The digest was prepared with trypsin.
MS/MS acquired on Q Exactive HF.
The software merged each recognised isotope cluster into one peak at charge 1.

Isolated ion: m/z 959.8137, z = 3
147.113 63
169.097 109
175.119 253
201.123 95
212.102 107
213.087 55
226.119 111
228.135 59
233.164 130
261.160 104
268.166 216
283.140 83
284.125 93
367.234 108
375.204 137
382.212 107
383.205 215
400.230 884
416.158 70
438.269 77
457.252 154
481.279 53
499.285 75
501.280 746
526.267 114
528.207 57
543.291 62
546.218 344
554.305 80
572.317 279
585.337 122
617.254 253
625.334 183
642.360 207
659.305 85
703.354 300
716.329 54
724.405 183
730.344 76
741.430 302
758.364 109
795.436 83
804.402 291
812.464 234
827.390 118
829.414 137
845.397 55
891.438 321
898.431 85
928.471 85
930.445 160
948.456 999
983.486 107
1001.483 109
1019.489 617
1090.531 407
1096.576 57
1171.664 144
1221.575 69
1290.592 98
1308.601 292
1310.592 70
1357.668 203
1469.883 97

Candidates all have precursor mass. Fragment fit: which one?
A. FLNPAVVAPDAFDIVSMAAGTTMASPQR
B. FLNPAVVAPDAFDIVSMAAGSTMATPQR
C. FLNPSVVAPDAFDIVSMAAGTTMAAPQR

Candidate B, FLNPAVVAPDAFDIVSMAAGSTMATPQR. b and y ions with a match: 15 for A, 19 for B and 4 for C.

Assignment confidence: 0.99
Fragment matches: 169.097 = internal PA | 175.119 = y1 | 212.102 = internal NP | 213.087 = internal PD | 226.119 = internal PQ | 228.135 = internal LN | 233.164 = a2 | 261.160 = b2 | 268.166 = internal PAV | 283.140 = internal NPA | 284.125 = internal APD | 367.234 = internal PAVV | 375.204 = b3 | 383.205 = y3-NH3 | 400.230 = y3 | 438.269 = internal PAVVA | 501.280 = y4 | 526.267 = b5-NH3 | 543.291 = b5 | 546.218 = internal PDAFD | 554.305 = y5-H2O | 572.317 = y5 | 625.334 = b6-NH3 | 642.360 = b6 | 659.305 = internal PDAFDI | 703.354 = y6 | 724.405 = b7-NH3 | 741.430 = b7 | 795.436 = b8-NH3 | 804.402 = y7 | 812.464 = b8 | 891.438 = y8 | 930.445 = y9-H2O | 948.456 = y9 | 1001.483 = y10-H2O | 1019.489 = y10 | 1090.531 = y11 | 1221.575 = y12 | 1290.592 = y13-H2O | 1308.601 = y13 | 1357.668 = b13